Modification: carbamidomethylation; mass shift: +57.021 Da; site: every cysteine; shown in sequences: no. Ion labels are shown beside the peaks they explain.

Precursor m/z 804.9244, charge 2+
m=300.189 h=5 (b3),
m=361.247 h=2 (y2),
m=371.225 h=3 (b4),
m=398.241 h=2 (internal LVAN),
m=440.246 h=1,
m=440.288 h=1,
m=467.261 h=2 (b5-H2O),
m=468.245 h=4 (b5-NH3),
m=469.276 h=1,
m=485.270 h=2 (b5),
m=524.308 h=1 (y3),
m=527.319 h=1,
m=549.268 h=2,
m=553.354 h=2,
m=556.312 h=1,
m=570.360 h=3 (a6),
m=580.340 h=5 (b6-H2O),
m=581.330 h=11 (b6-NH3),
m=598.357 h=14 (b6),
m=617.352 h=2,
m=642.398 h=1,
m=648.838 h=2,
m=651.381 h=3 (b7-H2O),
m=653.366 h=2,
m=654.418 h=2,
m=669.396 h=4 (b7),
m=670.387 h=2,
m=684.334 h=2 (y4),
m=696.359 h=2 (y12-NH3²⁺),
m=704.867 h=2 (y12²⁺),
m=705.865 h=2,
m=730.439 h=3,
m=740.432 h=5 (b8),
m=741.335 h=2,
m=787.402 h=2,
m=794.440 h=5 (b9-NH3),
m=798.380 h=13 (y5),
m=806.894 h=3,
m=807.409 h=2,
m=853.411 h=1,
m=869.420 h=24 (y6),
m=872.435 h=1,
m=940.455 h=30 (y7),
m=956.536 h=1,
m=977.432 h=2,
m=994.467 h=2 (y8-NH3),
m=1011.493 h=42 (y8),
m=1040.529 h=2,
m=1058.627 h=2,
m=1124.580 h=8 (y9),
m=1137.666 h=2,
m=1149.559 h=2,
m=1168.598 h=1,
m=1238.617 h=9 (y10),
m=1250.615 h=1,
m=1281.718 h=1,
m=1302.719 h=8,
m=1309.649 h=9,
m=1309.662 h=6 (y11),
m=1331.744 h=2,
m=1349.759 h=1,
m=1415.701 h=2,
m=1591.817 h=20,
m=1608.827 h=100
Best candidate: SLVANLAAANCYK(hib)K (confidence 90%)
Mass error: +0.1 ppm; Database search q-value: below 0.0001; Species: Mus musculus; Precursor neutral mass: 1607.834 Da

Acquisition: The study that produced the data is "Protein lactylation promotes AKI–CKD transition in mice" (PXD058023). Taxon: Mus musculus. The sample: material: kidney. Proteolysis was carried out with trypsin. MS instrument: timsTOF Pro. Fragment m/z values are singly charged equivalents where a charge could be assigned, and as recorded otherwise.